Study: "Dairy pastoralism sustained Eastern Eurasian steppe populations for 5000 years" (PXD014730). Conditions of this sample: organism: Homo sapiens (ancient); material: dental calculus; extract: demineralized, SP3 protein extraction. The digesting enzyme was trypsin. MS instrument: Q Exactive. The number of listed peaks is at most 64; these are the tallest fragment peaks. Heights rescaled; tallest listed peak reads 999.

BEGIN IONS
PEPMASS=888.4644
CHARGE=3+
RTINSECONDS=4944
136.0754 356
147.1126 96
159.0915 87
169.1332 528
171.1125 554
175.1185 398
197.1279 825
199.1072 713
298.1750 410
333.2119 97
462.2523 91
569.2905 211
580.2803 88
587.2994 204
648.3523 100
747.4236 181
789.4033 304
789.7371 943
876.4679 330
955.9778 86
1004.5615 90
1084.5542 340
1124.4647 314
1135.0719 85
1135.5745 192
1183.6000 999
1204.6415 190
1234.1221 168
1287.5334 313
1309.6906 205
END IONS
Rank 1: VPTPTGSLTDLTFQ(deam)AEKEVSVESVK
Probability: 0.45
Explained peaks: 147.1126: y1, 333.2119: y3, 462.2523: y4, 648.3523: y6, 747.4236: y7, 876.4679: y8, 1004.5615: y9, 1204.6415: y11, 955.9778: y17^2, 1084.5542: y20^2, 1135.0719: y21^2, 789.4033: y22^3, 1234.1221: y23^2, 197.1279: b2, 298.1750: b3, 1183.6000: b12, 169.1332: a2, 171.1125: internal PT-CO, 199.1072: internal PT, 1135.5745: y21^2 isotope